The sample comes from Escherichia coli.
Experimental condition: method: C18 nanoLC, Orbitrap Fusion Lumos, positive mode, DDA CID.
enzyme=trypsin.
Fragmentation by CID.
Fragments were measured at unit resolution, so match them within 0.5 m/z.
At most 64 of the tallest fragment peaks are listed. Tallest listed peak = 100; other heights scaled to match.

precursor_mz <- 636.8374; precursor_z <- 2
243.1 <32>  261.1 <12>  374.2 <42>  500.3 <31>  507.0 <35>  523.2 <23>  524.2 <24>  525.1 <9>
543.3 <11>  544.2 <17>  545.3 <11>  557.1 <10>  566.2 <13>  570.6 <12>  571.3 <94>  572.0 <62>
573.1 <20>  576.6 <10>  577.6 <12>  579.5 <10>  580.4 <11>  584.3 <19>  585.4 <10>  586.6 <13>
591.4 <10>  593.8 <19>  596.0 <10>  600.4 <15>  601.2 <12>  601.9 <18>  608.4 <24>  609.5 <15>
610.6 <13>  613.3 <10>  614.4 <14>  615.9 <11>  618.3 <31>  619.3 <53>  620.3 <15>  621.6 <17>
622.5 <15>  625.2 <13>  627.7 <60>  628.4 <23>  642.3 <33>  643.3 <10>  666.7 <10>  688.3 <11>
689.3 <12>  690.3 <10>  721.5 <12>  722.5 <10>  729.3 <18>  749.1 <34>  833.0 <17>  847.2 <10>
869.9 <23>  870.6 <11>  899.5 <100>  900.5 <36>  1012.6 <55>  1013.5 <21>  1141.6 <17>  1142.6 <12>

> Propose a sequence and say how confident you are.
QGLEDVSGLLEL 0.99

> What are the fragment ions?
| m/z | ion |
|---|---|
| 261.1 | y2 +EL |
| 374.2 | y3 +L |
| 544.2 | y5 +GL |
| 543.3 | b5 |
| 642.3 | b6 +V |
| 729.3 | b7 +S |
| 899.5 | b9 +GL |
| 1012.6 | b10 +L |
| 1141.6 | b11 +E |
| 243.1 | y2-18 |
| 613.3 | y6-18 |
| 627.7 | precursor-18(2+) |
| 643.3 | b6 M+1 |
| 900.5 | b9 M+1 |
| 1013.5 | b10 M+1 |
| 1142.6 | b11 M+1 |

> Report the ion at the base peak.
For m/z 899.5, the assignment is b9: the first 9 residues (QGLEDVSGL), charge 1+.

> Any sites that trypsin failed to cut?
The peptide contains none.

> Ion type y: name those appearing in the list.
y2, y3 and y5.

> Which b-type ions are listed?
b5, b6, b7, b9, b10 and b11.